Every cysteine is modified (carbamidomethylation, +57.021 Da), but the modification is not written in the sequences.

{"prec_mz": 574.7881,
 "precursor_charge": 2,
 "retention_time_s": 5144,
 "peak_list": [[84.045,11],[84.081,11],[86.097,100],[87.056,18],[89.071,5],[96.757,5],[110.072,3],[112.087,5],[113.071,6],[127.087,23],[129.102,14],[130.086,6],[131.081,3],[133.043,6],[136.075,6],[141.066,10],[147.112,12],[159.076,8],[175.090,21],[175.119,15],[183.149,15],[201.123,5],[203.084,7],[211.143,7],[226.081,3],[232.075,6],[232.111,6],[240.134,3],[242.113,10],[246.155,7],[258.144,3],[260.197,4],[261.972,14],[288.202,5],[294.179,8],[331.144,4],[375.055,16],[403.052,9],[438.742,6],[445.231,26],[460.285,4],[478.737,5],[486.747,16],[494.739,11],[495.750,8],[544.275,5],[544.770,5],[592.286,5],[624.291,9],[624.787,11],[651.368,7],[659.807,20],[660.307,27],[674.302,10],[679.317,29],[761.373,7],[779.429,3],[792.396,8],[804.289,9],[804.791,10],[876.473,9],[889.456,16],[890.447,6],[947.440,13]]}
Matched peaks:
86.097 immonium L/I
112.087 immonium R-NH3
131.081 a2
133.043 immonium C(cam)
141.066 b2-H2O
159.076 b2
175.119 y1
240.134 internal GSI-H2O
242.113 b3-H2O
258.144 internal GSI
288.202 y2
445.231 y8++
486.747 y9-H2O++
495.750 y9++
592.286 y5
679.317 y6
792.396 y7
889.456 y8
Suggested sequence: ASTPLSCGSIR (0.99)
Modified residues: only the fixed ones
Molecular formula: C46H81N15O17S
Calculated mass: 1147.5656 Da
Bond coverage: 7 of 10
Precursor neutral mass: 1147.562 Da
Residues the ladder does not order: A1-S2, C7-S9

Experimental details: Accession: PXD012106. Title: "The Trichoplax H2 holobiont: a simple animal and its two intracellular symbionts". organism=Trichoplax sp. H2. Recorded for this sample: material: whole animals. Cleaved with trypsin. Instrument: Q Exactive; fragmentation: HCD.